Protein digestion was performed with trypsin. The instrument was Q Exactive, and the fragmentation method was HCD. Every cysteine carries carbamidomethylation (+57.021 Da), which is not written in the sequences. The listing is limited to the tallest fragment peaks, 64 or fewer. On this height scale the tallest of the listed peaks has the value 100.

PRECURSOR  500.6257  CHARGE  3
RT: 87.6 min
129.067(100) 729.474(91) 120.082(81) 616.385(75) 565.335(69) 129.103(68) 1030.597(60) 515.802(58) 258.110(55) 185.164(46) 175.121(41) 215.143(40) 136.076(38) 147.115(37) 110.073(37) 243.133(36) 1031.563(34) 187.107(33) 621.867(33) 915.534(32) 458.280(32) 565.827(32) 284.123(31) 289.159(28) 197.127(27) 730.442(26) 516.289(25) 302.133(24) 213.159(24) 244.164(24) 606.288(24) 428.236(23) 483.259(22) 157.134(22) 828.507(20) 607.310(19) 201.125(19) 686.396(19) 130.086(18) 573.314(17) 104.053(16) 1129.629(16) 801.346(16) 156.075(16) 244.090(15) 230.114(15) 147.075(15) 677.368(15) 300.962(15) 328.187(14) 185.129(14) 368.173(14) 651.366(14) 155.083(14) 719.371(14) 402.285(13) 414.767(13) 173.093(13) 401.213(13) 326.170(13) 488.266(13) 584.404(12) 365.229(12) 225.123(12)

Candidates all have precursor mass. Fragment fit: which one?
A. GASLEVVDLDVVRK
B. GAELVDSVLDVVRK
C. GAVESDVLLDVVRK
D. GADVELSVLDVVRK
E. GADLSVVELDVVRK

The answer is B, GAELVDSVLDVVRK.

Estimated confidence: 99%
Labelled peaks: b2 (129.07); y1-H2O (129.10); y1-NH3 (130.09); y1 (147.12); a3 (230.11); b3 (258.11); int. LVD (328.19); y6^2 (365.23); y3 (402.29); y7^2 (414.77); y8^2 (458.28); y9^2 (515.80); y10^2 (565.34); y5 (616.39); y11^2 (621.87); b13^2 (677.37); y12^2 (686.40); y6 (729.47); y9 (1030.60)